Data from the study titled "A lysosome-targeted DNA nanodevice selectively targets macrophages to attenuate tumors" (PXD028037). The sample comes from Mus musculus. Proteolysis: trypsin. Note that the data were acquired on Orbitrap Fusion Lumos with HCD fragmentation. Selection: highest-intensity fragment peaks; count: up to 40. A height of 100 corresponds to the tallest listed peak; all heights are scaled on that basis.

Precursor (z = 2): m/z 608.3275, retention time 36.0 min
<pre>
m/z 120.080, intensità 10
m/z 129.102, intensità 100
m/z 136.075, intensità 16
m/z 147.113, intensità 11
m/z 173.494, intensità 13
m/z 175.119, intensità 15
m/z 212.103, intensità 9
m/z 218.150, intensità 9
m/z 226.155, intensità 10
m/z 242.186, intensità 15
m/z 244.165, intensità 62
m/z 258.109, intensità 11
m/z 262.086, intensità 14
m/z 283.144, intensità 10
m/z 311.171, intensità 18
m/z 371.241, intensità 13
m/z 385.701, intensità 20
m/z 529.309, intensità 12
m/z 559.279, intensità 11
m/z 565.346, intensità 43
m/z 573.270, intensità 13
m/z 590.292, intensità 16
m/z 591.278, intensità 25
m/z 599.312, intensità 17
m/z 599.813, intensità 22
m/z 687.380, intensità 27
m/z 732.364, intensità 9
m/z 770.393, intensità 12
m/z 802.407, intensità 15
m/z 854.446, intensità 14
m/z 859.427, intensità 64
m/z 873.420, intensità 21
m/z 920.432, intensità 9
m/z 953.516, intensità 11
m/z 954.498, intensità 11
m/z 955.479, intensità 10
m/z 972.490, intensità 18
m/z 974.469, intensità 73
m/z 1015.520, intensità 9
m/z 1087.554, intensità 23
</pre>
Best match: KLTGGSNWQPK, very high, 99%
Cleavages seen: 5 of 10
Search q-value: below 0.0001
Protein: Phosphatidylinositol-binding clathrin assembly protein (Picalm, Q7M6Y3)
Taxon: Mus musculus
Observed mass: 1214.640 Da
Stretches of unproven order: G4-Q9
Ions assigned: 129.102 (y1-H2O) | 974.469 (y9) | 244.165 (y2) | 1087.554 (y10) | 599.813 (precursor-NH3++) | 873.420 (y8) | 972.490 (b9) | 242.186 (b2) | 147.113 (y1) | 226.155 (y2-H2O)